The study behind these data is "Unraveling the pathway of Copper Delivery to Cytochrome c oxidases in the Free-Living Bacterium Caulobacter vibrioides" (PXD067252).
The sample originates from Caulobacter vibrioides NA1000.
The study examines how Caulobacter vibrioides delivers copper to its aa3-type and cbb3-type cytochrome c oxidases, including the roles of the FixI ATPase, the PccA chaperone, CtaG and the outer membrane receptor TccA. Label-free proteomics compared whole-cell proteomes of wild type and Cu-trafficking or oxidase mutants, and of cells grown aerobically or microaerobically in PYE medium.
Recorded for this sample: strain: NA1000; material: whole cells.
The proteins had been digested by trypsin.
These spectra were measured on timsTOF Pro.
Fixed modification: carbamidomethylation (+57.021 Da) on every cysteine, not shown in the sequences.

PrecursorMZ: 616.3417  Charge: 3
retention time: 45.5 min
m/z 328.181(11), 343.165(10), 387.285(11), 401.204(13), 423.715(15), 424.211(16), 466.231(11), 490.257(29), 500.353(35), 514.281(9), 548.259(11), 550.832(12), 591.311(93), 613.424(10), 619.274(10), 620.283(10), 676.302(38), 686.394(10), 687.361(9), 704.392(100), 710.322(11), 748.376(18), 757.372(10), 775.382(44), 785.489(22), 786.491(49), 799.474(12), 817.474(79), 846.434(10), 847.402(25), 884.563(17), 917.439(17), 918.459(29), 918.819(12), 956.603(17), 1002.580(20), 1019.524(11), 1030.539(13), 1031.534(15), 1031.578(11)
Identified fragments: 490.257: y4; 591.311: y5; 704.392: y6; 817.474: y7; 619.274: b5; 676.302: b6; 775.382: b7; 423.715: b8(2+); 917.439: b9; 1030.539: b10; 686.394: y6-18; 687.361: y6-17; 799.474: y7-18; 757.372: b7-18; 1031.534: b10 isotope
Sequence: RFEDAGVAALIITDISR
Est. probability: 99%
Modified residues: none; Molecular formula: C81H135N23O26; Precursor mass error: +4.5 ppm; Backbone bonds with an ion: 9 of 16; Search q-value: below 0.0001; From protein: 1-(5-phosphoribosyl)-5-[(5-phosphoribosylamino)methylideneamino] imidazole-4-carboxamide isomerase (hisA, Q9A230); Location: 154-170; Precursor neutral mass: 1846.003 Da